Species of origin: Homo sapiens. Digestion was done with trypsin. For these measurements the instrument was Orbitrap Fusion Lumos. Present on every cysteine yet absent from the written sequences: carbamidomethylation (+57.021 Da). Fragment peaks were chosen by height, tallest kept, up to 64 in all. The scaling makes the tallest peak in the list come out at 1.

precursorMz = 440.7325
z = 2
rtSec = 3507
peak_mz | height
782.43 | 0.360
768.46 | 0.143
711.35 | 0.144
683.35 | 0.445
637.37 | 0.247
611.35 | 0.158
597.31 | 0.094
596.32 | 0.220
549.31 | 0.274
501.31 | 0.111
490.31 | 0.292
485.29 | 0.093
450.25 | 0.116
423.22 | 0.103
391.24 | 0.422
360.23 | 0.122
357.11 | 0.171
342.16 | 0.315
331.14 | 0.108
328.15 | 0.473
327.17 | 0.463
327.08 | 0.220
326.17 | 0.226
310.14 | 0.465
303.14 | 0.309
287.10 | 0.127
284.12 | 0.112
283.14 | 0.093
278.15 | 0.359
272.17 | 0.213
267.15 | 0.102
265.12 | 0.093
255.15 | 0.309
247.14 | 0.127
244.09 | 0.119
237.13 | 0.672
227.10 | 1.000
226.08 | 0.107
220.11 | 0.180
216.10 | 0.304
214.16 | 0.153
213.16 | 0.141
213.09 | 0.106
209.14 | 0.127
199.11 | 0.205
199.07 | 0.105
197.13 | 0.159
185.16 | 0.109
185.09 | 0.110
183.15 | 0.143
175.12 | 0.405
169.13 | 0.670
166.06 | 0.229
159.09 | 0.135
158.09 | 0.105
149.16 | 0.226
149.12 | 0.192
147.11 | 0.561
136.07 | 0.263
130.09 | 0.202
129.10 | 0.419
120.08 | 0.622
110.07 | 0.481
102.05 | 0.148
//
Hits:
#1 NEFVLMK	99%
PTMs: none
Calculated monoisotopic mass: 879.4524 Da
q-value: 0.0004
Fragment matches: imm F at 120.08, y1 at 147.11, y3 at 391.24, y1-H2O at 129.10, y2 at 278.15, a2 at 216.10, y4 at 490.31, y5 at 637.37, y1-NH3 at 130.09, imm E at 102.05, internal-FVL at 360.23, b2 at 244.09, b2-H2O at 226.08